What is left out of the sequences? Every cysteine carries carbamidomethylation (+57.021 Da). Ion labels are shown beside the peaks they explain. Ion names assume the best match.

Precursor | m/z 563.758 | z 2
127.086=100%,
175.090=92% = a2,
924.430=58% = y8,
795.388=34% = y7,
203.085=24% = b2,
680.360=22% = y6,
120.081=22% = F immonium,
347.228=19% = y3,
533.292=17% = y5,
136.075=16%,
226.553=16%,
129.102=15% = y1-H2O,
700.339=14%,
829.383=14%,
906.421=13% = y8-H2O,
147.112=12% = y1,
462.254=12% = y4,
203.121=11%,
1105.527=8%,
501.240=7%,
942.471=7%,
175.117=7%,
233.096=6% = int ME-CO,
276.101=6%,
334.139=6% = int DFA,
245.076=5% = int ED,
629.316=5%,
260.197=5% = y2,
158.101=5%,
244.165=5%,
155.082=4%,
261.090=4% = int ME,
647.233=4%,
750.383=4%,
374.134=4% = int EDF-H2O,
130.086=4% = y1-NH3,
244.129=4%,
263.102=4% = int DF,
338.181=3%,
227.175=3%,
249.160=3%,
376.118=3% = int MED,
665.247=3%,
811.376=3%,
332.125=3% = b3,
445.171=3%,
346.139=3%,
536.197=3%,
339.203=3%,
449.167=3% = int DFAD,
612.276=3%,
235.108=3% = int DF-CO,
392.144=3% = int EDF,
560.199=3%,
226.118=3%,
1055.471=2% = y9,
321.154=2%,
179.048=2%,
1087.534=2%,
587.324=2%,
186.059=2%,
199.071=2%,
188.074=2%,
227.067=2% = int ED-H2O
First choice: AMEDFADSLK (99%)
Mods: none; Molecular formula: C48H75N11O18S; Explained intensity: 58%; Bonds covered: 9 of 9; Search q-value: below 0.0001; Protein: Uncharacterized protein (Ferpe_1924, H9UEN0); Cleavage: one end was not made by the enzyme

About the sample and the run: The sample originates from Fervidobacterium pennivorans DSM 9078. Protein cleavage by trypsin. Instrument for these spectra: Orbitrap Exploris 480.